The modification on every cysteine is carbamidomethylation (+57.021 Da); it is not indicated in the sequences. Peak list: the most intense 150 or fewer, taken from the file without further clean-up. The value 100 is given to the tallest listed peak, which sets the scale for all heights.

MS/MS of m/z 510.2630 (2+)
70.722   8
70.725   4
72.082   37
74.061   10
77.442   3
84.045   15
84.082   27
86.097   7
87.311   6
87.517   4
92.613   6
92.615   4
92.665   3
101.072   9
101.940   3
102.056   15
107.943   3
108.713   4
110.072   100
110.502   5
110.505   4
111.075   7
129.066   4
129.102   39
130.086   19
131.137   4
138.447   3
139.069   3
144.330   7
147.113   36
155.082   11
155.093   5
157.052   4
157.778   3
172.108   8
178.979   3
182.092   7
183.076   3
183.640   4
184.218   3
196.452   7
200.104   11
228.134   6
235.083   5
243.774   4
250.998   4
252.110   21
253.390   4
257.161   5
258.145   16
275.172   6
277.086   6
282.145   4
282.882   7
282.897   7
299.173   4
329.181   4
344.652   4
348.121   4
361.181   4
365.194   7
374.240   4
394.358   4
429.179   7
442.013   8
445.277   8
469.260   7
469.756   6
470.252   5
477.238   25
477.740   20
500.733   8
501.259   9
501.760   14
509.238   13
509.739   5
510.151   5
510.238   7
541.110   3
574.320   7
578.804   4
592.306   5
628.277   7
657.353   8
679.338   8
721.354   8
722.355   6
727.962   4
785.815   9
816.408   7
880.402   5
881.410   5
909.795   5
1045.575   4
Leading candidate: QAVM(+15.99)EAVQK
Confidence: 99%
Mods: oxidation on M4 | Mass error: -0.3 ppm | Explained intensity: 40% | Bonds covered: 7 of 8 | Protein match: Pre-mRNA-splicing factor ISY1 homolog (ISY1, A0A671V4E7) | Position in protein: 180-188 | Protein's organism: Sparus aurata | Observed mass: 1018.511 Da | Order taken from the database: Q1-A2
Fragment assignments:
* 72.082 = Imm-V
* 84.045 = Imm-E-18
* 84.082 = Imm-K-17
* 101.072 = a1
* 102.056 = Imm-E
* 129.102 = y1-18
* 130.086 = y1-17
* 147.113 = y1
* 172.108 = a2
* 182.092 = b2-18
* 183.076 = b2-17
* 200.104 = b2
* 257.161 = y2-18
* 258.145 = y2-17
* 275.172 = y2
* 282.145 = b3-17
* 299.173 = b3
* 329.181 = y6-64^2
* 348.121 = M(+15.99)EA internal
* 361.181 = y6^2
* 374.240 = y3
* 429.179 = b4-17
* 445.277 = y4
* 501.259 = precursor-18^2
* 574.320 = y5
* 628.277 = b6-18
* 657.353 = y6-64
* 721.354 = y6
* 722.355 = y6 isotope

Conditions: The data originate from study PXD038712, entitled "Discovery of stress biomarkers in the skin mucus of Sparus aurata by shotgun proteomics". The sample was prepared from Sparus aurata. Sample details: material: skin mucus; treatment: hypoxia. Enzyme used for proteolysis: trypsin. Recorded on Q Exactive.